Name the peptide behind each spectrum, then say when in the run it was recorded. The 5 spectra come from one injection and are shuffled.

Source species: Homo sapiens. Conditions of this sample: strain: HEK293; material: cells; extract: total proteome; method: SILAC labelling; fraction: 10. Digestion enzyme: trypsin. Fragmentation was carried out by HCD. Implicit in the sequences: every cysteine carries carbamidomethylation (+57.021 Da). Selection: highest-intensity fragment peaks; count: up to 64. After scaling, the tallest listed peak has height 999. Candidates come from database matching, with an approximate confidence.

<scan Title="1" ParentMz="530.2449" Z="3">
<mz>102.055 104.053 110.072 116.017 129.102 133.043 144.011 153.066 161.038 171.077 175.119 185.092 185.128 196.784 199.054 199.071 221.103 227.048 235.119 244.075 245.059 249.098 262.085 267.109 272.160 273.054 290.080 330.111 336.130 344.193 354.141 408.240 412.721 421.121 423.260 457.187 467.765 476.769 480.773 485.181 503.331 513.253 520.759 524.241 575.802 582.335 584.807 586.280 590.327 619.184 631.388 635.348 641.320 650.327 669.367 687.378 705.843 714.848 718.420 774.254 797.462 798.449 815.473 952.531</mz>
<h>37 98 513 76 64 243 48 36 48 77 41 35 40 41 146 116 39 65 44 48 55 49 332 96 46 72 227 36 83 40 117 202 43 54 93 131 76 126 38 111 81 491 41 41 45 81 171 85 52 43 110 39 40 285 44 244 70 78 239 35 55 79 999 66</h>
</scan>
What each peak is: 503.331 (y4+); 631.388 (y5+ +Q); 718.420 (y6+ +S); 815.473 (y7+ +P); 408.240 (y7++); 952.531 (y8+ +H); 476.769 (y8++); 584.807 (y10++ +SE); 650.327 (y11++ +M); 714.848 (y12++ +E); 290.080 (b2+ +CE); 421.121 (b3+ +M); 774.254 (b6+ +SEH); 129.102 (y1-H2O+); 797.462 (y7-H2O+); 798.449 (y7-NH3+); 467.765 (y8-H2O++); 575.802 (y10-H2O++); 641.320 (y11-H2O++); 705.843 (y12-H2O++); 619.184 (b5-H2O+); 133.043 (a1+); 262.085 (a2+); 524.241 (precursor-H2O+++); 185.092 (int(PS)); 235.119 (int(HP)); 249.098 (int(EH-H2O)); 267.109 (int(EH)); 336.130 (int(SEH-H2O)); 354.141 (int(SEH)); 485.181 (int(MSEH)); 669.367 (int(PSQTVR)); 102.055 (immonium E); 104.053 (immonium M); 110.072 (immonium H)
Peptide: CEMSEHPSQTVRK, almost certain
tR = 7.7 min

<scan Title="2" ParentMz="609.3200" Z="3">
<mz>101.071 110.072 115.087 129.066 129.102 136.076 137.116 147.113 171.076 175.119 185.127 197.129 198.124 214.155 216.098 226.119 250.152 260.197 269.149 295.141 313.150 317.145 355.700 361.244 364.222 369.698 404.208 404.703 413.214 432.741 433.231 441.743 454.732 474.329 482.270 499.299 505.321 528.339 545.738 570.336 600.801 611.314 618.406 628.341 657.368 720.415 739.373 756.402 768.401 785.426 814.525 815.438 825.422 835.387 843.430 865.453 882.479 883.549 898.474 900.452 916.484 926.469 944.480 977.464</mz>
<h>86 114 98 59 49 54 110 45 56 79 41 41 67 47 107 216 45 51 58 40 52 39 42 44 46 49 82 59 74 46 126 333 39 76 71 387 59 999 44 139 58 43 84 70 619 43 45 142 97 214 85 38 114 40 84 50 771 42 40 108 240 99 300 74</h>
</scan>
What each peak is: 175.119 (y1+ +R); 499.299 (y4+ +PQV); 250.152 (y4++); 570.336 (y5+ +A); 657.368 (y6+ +S); 785.426 (y7+ +Q); 882.479 (y8+ +P); 441.743 (y8++); 628.341 (b5+); 756.402 (b6+ +Q); 843.430 (b7+ +S); 944.480 (b8+ +T); 482.270 (y4-NH3+); 768.401 (y7-NH3+); 865.453 (y8-NH3+); 432.741 (y8-H2O++); 433.231 (y8-NH3++); 611.314 (b5-NH3+); 739.373 (b6-NH3+); 369.698 (b6-H2O++); 825.422 (b7-H2O+); 413.214 (b7-H2O++); 926.469 (b8-H2O+); 101.071 (a1+); 214.155 (a2+); 815.438 (a7+); 916.484 (a8+); 198.124 (int(PQ-CO)); 216.098 (int(QS)); 226.119 (int(PQ)); 295.141 (int(PQS-H2O)); 313.150 (int(PQS)); 317.145 (int(TQS))
Peptide: QLRETQSTPQSAPQVR, almost certain
tR = 18.6 min

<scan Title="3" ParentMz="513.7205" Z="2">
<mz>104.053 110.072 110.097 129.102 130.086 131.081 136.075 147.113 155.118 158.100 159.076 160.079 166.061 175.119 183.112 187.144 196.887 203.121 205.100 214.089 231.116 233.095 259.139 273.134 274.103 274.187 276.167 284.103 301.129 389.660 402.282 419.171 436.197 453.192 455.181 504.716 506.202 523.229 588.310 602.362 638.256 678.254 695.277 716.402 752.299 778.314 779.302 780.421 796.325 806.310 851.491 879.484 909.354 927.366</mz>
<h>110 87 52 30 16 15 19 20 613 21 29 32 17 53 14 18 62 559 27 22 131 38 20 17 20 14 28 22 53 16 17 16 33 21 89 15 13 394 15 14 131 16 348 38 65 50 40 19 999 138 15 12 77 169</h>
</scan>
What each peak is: 175.119 (y1+ +R); 276.167 (y2+ +T); 436.197 (y3+ +C); 523.229 (y4+ +S); 638.256 (y5+ +D); 695.277 (y6+ +G); 796.325 (y7+ +T); 927.366 (y8+ +M); 231.116 (b2+ +VM); 259.139 (y2-NH3+); 419.171 (y3-NH3+); 506.202 (y4-NH3+); 678.254 (y6-NH3+); 778.314 (y7-H2O+); 779.302 (y7-NH3+); 389.660 (y7-H2O++); 909.354 (y8-H2O+); 455.181 (y8-H2O++); 203.121 (a2+); 504.716 (precursor-H2O++); 131.081 (int(TG-CO)); 159.076 (int(TG)); 205.100 (int(MT-CO)); 233.095 (int(MT)); 274.103 (int(TGD)); 104.053 (immonium M)
Peptide: VMTGDSCTR, almost certain
tR = 6.6 min

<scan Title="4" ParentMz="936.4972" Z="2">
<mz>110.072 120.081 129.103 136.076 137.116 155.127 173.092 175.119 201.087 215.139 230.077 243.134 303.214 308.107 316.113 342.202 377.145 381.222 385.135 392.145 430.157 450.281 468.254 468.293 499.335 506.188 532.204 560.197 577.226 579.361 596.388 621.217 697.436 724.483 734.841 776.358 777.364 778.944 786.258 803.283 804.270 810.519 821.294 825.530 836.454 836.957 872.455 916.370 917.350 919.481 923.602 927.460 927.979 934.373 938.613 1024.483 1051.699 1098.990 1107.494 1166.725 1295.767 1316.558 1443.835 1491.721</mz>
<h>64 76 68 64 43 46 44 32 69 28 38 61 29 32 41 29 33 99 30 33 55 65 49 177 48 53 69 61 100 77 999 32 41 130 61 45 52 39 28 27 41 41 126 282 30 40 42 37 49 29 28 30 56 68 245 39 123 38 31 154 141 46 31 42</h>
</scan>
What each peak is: 303.214 (y2+ +RK); 499.335 (y4+ +PV); 596.388 (y5+ +P); 724.483 (y6+ +K); 825.530 (y7+ +T); 938.613 (y8+ +I); 1051.699 (y9+ +I); 1166.725 (y10+ +D); 1295.767 (y11+ +E); 778.944 (y13++ +NF); 836.454 (y14++ +D); 201.087 (b2+ +AE); 316.113 (b3+ +D); 430.157 (b4+ +N); 577.226 (b5+ +F); 821.294 (b7+ +ED); 934.373 (b8+ +I); 129.103 (y1-H2O+); 579.361 (y5-NH3+); 560.197 (b5-NH3+); 803.283 (b7-H2O+); 804.270 (b7-NH3+); 916.370 (b8-H2O+); 917.350 (b8-NH3+); 173.092 (a2+); 927.979 (precursor-NH3++); 215.139 (int(IT)); 230.077 (int(DN)); 342.202 (int(DII)); 377.145 (int(DNF)); 392.145 (int(FED)); 450.281 (int(PPVR)); 506.188 (int(EDNF)); 120.081 (immonium F); 836.957 (y14++ isotope)
Peptide: AEDNFEDIITKPPVRK, almost certain
tR = 42.1 min

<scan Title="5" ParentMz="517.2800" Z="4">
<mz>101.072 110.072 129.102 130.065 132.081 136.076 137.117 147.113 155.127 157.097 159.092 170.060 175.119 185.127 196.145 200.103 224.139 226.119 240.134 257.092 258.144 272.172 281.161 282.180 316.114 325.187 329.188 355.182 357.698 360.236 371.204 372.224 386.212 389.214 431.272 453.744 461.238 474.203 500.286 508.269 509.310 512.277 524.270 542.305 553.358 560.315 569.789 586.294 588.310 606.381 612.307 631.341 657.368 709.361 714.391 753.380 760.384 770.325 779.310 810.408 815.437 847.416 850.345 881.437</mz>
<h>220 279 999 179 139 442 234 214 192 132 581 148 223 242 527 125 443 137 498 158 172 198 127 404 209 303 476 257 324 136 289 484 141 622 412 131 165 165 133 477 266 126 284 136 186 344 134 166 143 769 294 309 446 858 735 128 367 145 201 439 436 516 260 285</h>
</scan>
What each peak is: 147.113 (y1+ +K); 360.236 (y3+ +GR); 431.272 (y4+ +A); 560.315 (y5+ +E); 657.368 (y6+ +P); 329.188 (y6++); 714.391 (y7+ +G); 357.698 (y7++); 815.437 (y8+ +T); 258.144 (b2+ +KE); 569.789 (b10++); 129.102 (y1-H2O+); 542.305 (y5-H2O+); 240.134 (b2-H2O+); 461.238 (b8-H2O++); 101.072 (immonium Q)
Peptide: KEPPKEETAQLTGPEAGRK, almost certain
tR = 13.0 min